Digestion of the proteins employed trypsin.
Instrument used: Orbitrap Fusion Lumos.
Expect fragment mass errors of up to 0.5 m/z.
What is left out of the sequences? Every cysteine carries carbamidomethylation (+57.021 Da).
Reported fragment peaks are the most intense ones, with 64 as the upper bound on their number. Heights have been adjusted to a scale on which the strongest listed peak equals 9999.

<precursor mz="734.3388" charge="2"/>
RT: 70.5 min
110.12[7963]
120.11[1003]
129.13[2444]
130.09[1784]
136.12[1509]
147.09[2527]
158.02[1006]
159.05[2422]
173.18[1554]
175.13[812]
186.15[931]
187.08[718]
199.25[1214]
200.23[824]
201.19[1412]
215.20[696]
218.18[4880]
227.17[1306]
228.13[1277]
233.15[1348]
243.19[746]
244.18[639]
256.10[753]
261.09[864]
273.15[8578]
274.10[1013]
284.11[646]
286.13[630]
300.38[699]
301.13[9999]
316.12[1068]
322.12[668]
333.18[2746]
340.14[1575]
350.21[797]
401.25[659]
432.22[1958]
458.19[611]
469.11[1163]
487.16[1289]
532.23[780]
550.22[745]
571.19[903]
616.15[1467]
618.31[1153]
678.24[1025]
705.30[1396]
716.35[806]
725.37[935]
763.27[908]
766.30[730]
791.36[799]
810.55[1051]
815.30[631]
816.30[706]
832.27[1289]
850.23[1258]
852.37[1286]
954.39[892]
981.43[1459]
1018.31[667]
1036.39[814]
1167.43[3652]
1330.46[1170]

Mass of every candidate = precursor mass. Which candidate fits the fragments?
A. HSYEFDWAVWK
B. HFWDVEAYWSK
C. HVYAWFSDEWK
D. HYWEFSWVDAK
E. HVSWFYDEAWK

Pick D, HYWEFSWVDAK.

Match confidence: almost certain
Fragment matches: 120.11: immonium F; 129.13: y1-18; 136.12: immonium Y; 147.09: y1; 159.05: immonium W; 218.18: y2; 273.15: a2; 284.11: b2-17; 301.13: b2; 316.12: y3-17; 333.18: y3; 432.22: y4; 469.11: b3-18; 487.16: b3; 616.15: b4; 618.31: y5; 705.30: y6; 725.37: prec-18(2+); 763.27: b5; 832.27: b6-18; 850.23: b6; 852.37: y7; 981.43: y8; 1018.31: b7-18; 1036.39: b7; 1167.43: y9; 1330.46: y10